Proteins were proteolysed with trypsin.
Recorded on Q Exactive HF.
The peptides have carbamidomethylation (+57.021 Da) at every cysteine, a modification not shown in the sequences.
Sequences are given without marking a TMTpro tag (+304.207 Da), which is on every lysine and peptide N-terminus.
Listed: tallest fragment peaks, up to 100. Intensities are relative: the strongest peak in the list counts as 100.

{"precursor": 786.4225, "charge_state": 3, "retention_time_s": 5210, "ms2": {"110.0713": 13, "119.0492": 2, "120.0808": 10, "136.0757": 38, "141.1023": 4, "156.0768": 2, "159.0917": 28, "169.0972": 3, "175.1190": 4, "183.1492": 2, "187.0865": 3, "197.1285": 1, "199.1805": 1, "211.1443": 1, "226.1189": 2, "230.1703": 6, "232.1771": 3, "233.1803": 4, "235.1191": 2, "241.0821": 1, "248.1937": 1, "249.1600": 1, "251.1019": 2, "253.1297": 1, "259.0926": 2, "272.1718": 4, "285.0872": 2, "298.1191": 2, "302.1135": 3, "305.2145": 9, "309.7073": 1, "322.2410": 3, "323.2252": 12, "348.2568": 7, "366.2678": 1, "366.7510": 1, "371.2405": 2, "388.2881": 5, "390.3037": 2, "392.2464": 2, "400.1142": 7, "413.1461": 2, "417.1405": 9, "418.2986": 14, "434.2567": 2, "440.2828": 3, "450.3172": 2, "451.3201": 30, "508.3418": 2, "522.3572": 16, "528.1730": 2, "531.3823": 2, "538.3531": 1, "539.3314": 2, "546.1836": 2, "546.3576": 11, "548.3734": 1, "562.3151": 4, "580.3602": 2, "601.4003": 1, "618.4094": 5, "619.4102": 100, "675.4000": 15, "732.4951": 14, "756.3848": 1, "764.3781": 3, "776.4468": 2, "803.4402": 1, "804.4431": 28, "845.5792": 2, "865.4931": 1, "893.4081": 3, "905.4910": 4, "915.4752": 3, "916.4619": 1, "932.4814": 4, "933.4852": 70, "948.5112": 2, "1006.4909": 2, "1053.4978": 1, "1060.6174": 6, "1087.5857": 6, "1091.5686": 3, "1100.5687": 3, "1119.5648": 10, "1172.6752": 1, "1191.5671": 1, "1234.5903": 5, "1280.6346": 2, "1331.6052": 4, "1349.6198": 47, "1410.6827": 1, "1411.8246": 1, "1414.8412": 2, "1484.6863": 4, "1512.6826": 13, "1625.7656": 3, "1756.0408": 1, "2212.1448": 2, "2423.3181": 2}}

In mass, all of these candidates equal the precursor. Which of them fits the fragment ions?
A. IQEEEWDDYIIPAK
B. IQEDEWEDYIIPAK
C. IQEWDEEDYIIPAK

IQEEEWDDYIIPAK, candidate A.

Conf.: almost certain
Peaks accounted for:
136.0757	immonium Y
141.1023	internal-PA-CO
159.0917	immonium W
169.0972	internal-PA
183.1492	internal-IP-CO
211.1443	internal-IP
241.0821	internal-EE-H2O
259.0926	internal-EE
302.1135	internal-WD
305.2145	cleaved tag
366.7510	y4++
390.3037	a1
417.1405	internal-WDD
418.2986	b1
451.3201	y1
522.3572	y2
546.1836	internal-EWDD
546.3576	b2
601.4003	y3-H2O
619.4102	y3
675.4000	b3
732.4951	y4
776.4468	a4
804.4431	b4
845.5792	y5
905.4910	a5
915.4752	b5-H2O
916.4619	b5-NH3
933.4852	b5
1091.5686	a6
1119.5648	b6
1234.5903	b7
1331.6052	b8-H2O
1349.6198	b8
1484.6863	a9
1512.6826	b9
1625.7656	b10